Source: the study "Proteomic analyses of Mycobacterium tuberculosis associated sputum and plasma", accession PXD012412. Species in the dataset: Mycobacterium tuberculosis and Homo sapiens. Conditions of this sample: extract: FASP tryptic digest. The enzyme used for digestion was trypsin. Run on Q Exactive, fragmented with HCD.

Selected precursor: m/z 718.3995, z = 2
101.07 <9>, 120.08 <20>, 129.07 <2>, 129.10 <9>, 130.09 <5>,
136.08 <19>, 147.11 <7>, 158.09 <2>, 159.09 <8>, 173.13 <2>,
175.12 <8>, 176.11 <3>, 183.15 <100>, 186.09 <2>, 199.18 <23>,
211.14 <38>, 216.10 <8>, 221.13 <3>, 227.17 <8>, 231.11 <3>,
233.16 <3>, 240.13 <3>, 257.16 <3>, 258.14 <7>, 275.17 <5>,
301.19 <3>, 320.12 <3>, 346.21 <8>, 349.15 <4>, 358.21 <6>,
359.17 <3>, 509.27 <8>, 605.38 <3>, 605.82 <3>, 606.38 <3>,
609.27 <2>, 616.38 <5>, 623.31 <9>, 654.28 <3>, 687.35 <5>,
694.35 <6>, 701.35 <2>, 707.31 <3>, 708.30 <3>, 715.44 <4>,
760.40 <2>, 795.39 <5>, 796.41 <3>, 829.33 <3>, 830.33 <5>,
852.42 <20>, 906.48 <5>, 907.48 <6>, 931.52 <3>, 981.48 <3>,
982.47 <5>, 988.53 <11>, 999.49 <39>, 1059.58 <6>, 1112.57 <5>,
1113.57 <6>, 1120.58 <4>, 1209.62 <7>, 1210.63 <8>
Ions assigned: 101.07 immonium Q; 120.08 immonium F; 129.10 y1-H2O; 130.09 y1-NH3; 136.08 immonium Y; 147.11 y1; 199.18 a2; 227.17 b2; 257.16 y2-H2O; 258.14 y2-NH3; 275.17 y2; 346.21 y3; 349.15 internal ANY; 358.21 internal PIF; 509.27 y4; 623.31 y5; 694.35 y6; 795.39 y7; 852.42 y8; 981.48 y9-H2O; 999.49 y9; 1112.57 y10; 1113.57 y10 M+1; 1209.62 y11; 1210.63 y11 M+1
Shortlist:
1. IIPIFGTANYAQK, probability 99%
Formula: C68H106N16O18
Theoretical neutral mass: 1434.7871 Da
Error: -1.8 ppm
Share of listed intensity explained: 47%
Bond coverage: 11 of 12
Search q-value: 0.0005
Termini: one end was not made by the enzyme